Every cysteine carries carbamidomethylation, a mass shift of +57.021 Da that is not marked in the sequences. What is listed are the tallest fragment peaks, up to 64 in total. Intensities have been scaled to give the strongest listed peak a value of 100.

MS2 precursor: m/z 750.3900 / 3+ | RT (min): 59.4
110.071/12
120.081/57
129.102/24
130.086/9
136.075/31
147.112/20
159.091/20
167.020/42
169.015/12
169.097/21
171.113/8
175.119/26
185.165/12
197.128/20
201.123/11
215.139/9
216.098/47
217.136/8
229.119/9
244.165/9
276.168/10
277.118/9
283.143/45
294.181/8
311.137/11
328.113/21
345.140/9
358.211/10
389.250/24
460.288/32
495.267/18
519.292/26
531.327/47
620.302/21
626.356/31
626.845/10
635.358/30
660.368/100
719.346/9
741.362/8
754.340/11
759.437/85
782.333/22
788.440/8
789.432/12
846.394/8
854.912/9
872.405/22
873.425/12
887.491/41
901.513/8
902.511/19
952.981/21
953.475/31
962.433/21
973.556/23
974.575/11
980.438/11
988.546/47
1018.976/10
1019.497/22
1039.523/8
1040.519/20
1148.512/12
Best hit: FYGEDGLPTPALTQVEAAITR [90%]
PTMs: none | Elemental formula: C101H157N25O33 | Calculated monoisotopic mass: 2248.1376 Da | Share of listed intensity explained: 57% | Organism: Homo sapiens | Residues whose order the peaks leave open: F1-Y2, G3-L7, P8-T9, P10-A11
Fragment matches:
  120.081 imm F
  136.075 imm Y
  169.097 internal PA
  171.113 internal GL
  175.119 y1
  197.128 internal LT-H2O
  201.123 internal VE-CO
  215.139 internal LT
  229.119 internal VE
  276.168 y2
  283.143 a2
  311.137 b2
  389.250 y3
  460.288 y4
  531.327 y5
  626.356 y12-H2O^2
  626.845 y12-NH3^2
  635.358 y12^2
  660.368 y6
  754.340 a7
  759.437 y7
  782.333 b7
  887.491 y8
  962.433 b9-H2O
  980.438 b9
  988.546 y9
  1148.512 b11

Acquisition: The analysed material came from Homo sapiens. The protease here was trypsin. The fragments were produced by HCD.